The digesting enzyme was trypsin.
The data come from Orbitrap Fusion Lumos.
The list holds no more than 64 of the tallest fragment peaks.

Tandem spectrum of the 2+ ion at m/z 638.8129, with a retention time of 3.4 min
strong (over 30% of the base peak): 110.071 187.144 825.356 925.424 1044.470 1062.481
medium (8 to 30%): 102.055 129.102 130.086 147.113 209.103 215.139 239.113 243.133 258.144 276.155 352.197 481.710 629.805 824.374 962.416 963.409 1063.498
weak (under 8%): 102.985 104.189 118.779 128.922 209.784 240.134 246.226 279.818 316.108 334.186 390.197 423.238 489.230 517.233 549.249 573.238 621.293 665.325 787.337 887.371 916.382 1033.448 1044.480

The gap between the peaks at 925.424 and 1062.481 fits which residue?
Delta = 137.057; match: histidine (H) (residue mass 137.059).

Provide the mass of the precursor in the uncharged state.
Taking the proton mass 1.00728 off the m/z and then multiplying by 2 gives 1275.611 Da.

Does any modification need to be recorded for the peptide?
No.

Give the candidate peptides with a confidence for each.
{"TIHTFQGSEEK": "near certain, 99%"}

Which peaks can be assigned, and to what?
imm. E 102.055, imm. H 110.071, y1-H2O 129.102, y1-NH3 130.086, y1 147.113, a2 187.144, b2 215.139, int HT 239.113, y2-H2O 258.144, y2 276.155, b3-H2O 334.186, b3 352.197, y5 549.249, parent-H2O++ 629.805, y7 824.374, y8 925.424, y9-H2O 1044.470, y9 1062.481